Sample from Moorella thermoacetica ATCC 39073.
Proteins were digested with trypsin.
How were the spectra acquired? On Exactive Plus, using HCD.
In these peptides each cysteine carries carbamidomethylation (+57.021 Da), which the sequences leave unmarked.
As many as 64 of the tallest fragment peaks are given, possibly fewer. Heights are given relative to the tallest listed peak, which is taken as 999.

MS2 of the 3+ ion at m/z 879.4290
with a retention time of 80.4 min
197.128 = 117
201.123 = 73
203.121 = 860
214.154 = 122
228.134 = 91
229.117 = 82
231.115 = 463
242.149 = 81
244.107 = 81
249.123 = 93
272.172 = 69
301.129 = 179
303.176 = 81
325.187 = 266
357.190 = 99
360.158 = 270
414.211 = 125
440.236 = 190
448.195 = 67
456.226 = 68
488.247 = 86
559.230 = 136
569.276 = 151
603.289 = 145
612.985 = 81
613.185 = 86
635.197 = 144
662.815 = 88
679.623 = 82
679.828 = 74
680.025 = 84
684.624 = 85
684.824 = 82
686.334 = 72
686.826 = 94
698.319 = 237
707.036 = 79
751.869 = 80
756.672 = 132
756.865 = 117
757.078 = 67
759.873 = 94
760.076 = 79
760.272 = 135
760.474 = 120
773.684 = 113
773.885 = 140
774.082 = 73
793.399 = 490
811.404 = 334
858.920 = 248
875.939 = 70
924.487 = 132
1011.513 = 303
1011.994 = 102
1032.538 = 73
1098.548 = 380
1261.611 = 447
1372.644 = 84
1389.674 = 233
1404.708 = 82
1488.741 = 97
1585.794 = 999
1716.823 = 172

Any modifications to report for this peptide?
None to report.

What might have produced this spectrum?
MVEFGGWLMPVQYSSIIEEHQR, firm, 99%

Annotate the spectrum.
197.13 = internal PV, 201.12 = internal SI, 203.12 = a2, 228.13 = internal VQ, 229.12 = internal VE, 231.12 = b2, 244.11 = internal GW, 301.13 = internal GGW, 303.18 = y2, 325.19 = internal PVQ, 357.19 = internal GWL, 360.16 = b3, 414.21 = internal GGWL, 440.24 = y3, 448.20 = internal FGGW, 456.23 = internal MPVQ, 488.25 = internal PVQY, 569.28 = y4, 686.33 = y11-H2O(2+), 686.83 = y11-NH3(2+), 698.32 = y5, 793.40 = y13(2+), 811.40 = y6, 858.92 = y14(2+), 924.49 = y7, 1011.51 = y8, 1098.55 = y9, 1261.61 = y10, 1372.64 = y11-NH3, 1389.67 = y11, 1488.74 = y12, 1585.79 = y13, 1716.82 = y14

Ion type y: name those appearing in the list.
y2, y3, y4, y5, y6, y7, y8, y9, y10, y11, y12, y13 and y14.

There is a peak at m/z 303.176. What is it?
Assignment for m/z 303.176: y2, i.e. the last 2 residues (QR), charge 1+.

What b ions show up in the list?
b2 and b3.